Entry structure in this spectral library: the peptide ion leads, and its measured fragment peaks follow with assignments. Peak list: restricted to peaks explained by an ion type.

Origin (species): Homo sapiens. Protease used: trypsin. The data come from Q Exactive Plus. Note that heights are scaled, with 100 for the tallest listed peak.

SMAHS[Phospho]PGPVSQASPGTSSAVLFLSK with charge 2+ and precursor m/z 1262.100
120.081; 2.0 <imm(F)>
129.102; 11.1 <y1-18>
147.112; 8.0 <y1>
155.081; 1.6 <int PG>
185.091; 1.5 <int SP>
201.123; 1.7 <int LS>
213.159; 1.5 <int VL>
234.144; 24.1 <y2>
238.117; 1.9 <int ASP-18>
252.136; 1.5 <int PGP>
256.129; 1.5 <int ASP>
258.144; 2.0 <int SAV>
261.159; 5.8 <int LF>
290.115; 1.4 <b3>
305.064; 2.7 <int HS[Phospho]>
329.220; 1.8 <y3-18>
343.162; 1.5 <int SPGT>
347.228; 18.6 <y3>
360.228; 1.5 <int VLF>
376.103; 1.6 <int AHS[Phospho]>
399.180; 10.5 <a4>
427.175; 11.5 <b4>
494.296; 29.0 <y4>
496.196; 65.0 <b5-98>
594.175; 7.5 <b5>
607.381; 30.5 <y5>
650.273; 9.3 <b7-98>
706.449; 10.1 <y6>
846.391; 16.6 <b9-98>
909.925; 12.0 <b20-98^2>
944.366; 14.6 <b9>
1000.023; 5.3 <y21-98^2>
1132.518; 12.4 <b12-98>
1206.673; 47.4 <y12>
1213.108; 100.0 <precursor-98^2>
1219.547; 28.5 <b13-98>
1293.705; 22.5 <y13>
1299.511; 26.7 <b13-18>
1364.735; 13.8 <y14>
1579.840; 17.3 <y16>
1818.845; 7.8 <b20-98>
1930.034; 37.3 <y20>
Assignment confidence: secure, 99%

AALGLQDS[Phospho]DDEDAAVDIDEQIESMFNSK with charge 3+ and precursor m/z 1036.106
120.080; 45.3 <imm(F)>
129.101; 21.0 <y1-18>
130.084; 8.5 <y1-17>
147.112; 15.4 <y1>
171.111; 18.2 <int LG>
201.122; 30.0 <int DI-28>
215.101; 9.4 <int VD>
217.080; 12.1 <int ES>
229.116; 22.5 <int DI>
234.143; 44.8 <y2>
240.097; 11.4 <int EQ-18>
242.148; 14.3 <int LQ>
245.074; 32.9 <int DE>
256.162; 11.8 <b3>
258.106; 15.0 <int EQ>
286.138; 23.9 <int AVD>
313.183; 19.9 <b4>
331.159; 18.4 <y3-17>
344.141; 19.8 <int DID>
348.185; 60.8 <y3>
357.173; 5.6 <int LQD>
373.134; 23.3 <int DEQ>
398.274; 17.2 <a5>
426.266; 27.1 <b5>
473.184; 12.5 <int DIDE>
478.227; 6.0 <y8^2>
486.214; 16.9 <int IDEQ>
495.253; 67.4 <y4>
554.330; 24.3 <b6>
626.291; 40.4 <y5>
669.351; 12.9 <b7>
713.323; 92.3 <y6>
824.359; 25.5 <y7-18>
842.366; 100.0 <y7>
955.448; 55.2 <y8>
1083.503; 27.9 <y9>
1283.528; 14.5 <b13-98>
1310.471; 68.8 <b12>
1327.572; 62.3 <y11>
1354.551; 14.4 <b14-98>
1440.654; 15.5 <y12>
Assignment confidence: secure, 99%

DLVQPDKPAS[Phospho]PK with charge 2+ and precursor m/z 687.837
129.102; 14.3 <y1-18>
147.112; 2.4 <y1>
201.123; 50.2 <a2>
211.107; 2.2 <b2-18>
226.153; 5.8 <y2-18>
229.117; 84.3 <b2>
244.165; 16.1 <y2>
310.176; 2.2 <b3-18>
313.185; 5.6 <y3-98>
328.185; 28.4 <b3>
341.181; 7.3 <int PDK>
411.226; 11.8 <y8-98^2>
460.217; 6.2 <y8^2>
481.276; 22.6 <y5-98>
515.239; 7.3 <y9-18^2>
515.731; 9.3 <y9-17^2>
579.247; 12.9 <y5>
609.373; 16.1 <y6-98>
638.849; 22.0 <precursor-98^2>
707.349; 16.1 <y6>
821.449; 100.0 <y8-98>
919.425; 48.6 <y8>
1030.456; 11.1 <y9-17>
Assignment confidence: secure, 99%

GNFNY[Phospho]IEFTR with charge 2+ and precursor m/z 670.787
120.081; 91.9 <imm(F)>
155.045; 18.8 <b2-17>
172.071; 42.9 <b2>
175.119; 45.7 <y1>
234.123; 10.0 <int NF-28>
259.140; 4.5 <y2-17>
262.118; 16.5 <int NF>
276.166; 24.3 <y2>
302.111; 22.9 <b3-17>
319.140; 12.5 <b3>
358.078; 20.4 <int NY[Phospho]>
406.209; 6.3 <y3-17>
416.157; 6.7 <b4-17>
423.234; 58.6 <y3>
505.148; 18.0 <int FNY[Phospho]>
534.266; 20.7 <y4-18>
552.277; 86.2 <y4>
659.182; 14.7 <b5-17>
665.361; 89.4 <y5>
908.389; 84.6 <y6>
1005.402; 32.9 <y7-17>
1022.429; 100.0 <y7>
Assignment confidence: secure, 99%

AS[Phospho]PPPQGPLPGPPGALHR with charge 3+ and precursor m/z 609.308
127.086; 5.2 <int GP-28>
141.066; 16.6 <b2-98>
155.081; 19.0 <int GP>
175.119; 17.9 <y1>
238.118; 5.7 <b3-98>
252.132; 1.8 <int PGP>
309.156; 13.9 <int GPPG>
325.690; 24.4 <y6^2>
335.169; 2.0 <b4-98>
374.215; 100.0 <y7^2>
380.191; 4.4 <int PPQG>
402.727; 9.6 <y8^2>
451.253; 45.0 <y9^2>
477.246; 7.6 <int PPPQG>
493.277; 5.1 <int PQGPL>
553.319; 8.4 <y5>
560.280; 6.1 <b6-98>
590.330; 15.2 <int PPQGPL>
617.303; 56.7 <b7-98>
650.372; 76.6 <y6>
745.912; 17.8 <y15^2>
746.418; 29.2 <y15^2 iso1>
804.446; 32.5 <y8>
827.440; 31.6 <b9-98>
901.499; 72.3 <y9>
981.516; 13.0 <b11-98>
Assignment confidence: secure, 99%